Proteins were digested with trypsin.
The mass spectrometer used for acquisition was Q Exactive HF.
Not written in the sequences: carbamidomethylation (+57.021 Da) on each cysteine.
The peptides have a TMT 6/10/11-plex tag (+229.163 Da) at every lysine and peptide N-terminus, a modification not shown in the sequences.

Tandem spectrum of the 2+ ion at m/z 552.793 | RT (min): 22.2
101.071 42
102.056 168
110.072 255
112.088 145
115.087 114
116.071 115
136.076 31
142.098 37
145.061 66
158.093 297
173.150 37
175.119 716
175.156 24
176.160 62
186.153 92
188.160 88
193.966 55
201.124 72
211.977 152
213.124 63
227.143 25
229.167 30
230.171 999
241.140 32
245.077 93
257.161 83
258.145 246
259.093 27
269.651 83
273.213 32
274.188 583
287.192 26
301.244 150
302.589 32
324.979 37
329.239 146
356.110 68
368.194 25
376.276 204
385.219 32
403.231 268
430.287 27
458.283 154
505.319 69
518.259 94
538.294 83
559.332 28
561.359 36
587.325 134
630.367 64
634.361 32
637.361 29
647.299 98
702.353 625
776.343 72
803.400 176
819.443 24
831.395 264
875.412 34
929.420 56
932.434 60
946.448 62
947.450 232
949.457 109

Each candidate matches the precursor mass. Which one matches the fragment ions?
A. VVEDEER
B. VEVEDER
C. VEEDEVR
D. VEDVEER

C fits best. Matched b and y fragment ions: 3 for A, 5 for B, 11 for C and 5 for D.

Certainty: 99%
Fragment assignments:
ion	m/z
immonium E	102.056
immonium R-NH3	112.088
y(1)-NH3	158.093
y(1)	175.119
cleaved tag	230.171
internal-ED	245.077
y(2)-NH3	257.161
internal-EE	259.093
y(2)	274.188
a(1)	301.244
b(1)	329.239
y(3)-H2O	385.219
y(3)	403.231
a(2)	430.287
b(2)	458.283
y(4)	518.259
a(3)	559.332
b(3)	587.325
y(5)	647.299
b(4)	702.353
y(6)	776.343
a(5)	803.400
b(5)	831.395